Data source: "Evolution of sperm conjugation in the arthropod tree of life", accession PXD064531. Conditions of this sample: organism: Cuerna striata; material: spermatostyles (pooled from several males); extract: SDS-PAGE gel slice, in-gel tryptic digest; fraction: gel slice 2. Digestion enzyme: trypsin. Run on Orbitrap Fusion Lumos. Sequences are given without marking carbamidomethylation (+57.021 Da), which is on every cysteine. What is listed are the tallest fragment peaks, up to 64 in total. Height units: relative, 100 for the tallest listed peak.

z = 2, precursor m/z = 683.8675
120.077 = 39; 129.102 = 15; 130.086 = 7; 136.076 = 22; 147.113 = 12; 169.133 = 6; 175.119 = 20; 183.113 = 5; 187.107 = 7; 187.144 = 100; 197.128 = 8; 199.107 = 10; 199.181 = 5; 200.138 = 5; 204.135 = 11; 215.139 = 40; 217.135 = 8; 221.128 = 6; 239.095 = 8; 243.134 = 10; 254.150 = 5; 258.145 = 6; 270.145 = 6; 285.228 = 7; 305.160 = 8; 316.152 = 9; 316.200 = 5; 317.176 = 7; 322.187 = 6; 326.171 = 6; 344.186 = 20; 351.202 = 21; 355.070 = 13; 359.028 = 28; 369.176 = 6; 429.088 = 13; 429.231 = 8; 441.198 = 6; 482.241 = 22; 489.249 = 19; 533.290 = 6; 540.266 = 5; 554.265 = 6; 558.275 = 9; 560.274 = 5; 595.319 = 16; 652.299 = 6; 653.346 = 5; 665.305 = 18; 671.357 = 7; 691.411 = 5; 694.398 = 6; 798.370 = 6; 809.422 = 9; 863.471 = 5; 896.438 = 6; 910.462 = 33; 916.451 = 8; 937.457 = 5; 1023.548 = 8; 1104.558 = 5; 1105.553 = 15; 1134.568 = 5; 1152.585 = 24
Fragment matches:
147.113,y1
204.135,y2
351.202,y3
482.241,y4
595.319,y5
694.398,y6
809.422,y7
910.462,y8
1023.548,y9
1152.585,y10
215.139,b2
344.186,b3
129.102,y1-H2O
130.086,y1-NH3
187.107,y2-NH3
1134.568,y10-H2O
197.128,b2-H2O
326.171,b3-H2O
187.144,a2
243.134,internal-IE
316.152,internal-TDV
429.231,internal-ITDV
Assignment: TIEITDVLMFGK
P(correct): 99%
Mods: none
Precursor mass error: -0.7 ppm
Cleavages seen: 10 of 11
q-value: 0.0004
Source protein: Beta-glucuronidase (g.39279, A0A1B6FKQ2)
Neutral mass: 1365.720 Da
Termini: one end was not made by the enzyme